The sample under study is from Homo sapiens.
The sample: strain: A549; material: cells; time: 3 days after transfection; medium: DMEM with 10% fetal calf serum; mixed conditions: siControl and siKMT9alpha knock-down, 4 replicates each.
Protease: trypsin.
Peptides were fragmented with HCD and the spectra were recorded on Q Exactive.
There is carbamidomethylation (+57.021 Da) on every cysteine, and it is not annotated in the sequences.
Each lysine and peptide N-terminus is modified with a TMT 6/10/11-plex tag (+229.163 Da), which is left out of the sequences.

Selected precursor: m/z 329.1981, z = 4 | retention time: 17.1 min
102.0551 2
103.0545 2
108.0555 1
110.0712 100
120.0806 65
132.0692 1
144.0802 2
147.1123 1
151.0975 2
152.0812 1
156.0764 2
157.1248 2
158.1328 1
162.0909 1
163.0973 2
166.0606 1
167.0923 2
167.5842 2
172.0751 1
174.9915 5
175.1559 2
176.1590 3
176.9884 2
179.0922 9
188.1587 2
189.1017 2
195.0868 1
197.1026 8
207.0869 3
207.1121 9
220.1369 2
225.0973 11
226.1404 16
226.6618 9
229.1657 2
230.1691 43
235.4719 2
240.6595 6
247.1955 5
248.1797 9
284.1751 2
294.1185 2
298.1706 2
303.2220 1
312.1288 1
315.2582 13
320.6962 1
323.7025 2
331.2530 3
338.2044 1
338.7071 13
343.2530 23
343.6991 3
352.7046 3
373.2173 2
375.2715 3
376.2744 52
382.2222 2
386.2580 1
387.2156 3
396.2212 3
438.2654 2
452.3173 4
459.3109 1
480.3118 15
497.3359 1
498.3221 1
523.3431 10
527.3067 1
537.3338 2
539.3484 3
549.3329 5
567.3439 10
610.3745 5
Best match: IHSHSFK - 0.99
Elemental formula: C55[13C]8H98N14[15N]2O14
Calculated monoisotopic mass: 1312.7658 Da
Precursor mass error: -1.9 ppm
Explained intensity: 73%
Cleavages seen: 6 of 6
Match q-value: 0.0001
Source protein: Fibronectin type-III domain-containing protein 3A (FNDC3A, Q9Y2H6)
Protein positions: 576-582
Measured neutral mass: 1312.763 Da
Stretches of unproven order: none
Peaks accounted for: H immonium 110.07 | F immonium 120.08 | int(HS-CO) 197.10 | int(HS-H2O) 207.09 | int(HS) 225.10 | intact tag 230.17 | b4+++ 235.47 | b2++ 240.66 | b3++ 284.18 | int(SHS-H2O) 294.12 | int(SHS) 312.13 | a1 315.26 | b1 343.25 | b4-H2O++ 343.70 | b4++ 352.70 | y1 376.27 | b5-H2O++ 387.22 | b5++ 396.22 | a2 452.32 | b2 480.31 | y2 523.34 | a3 539.35 | b3-H2O 549.33 | b3 567.34 | y3 610.37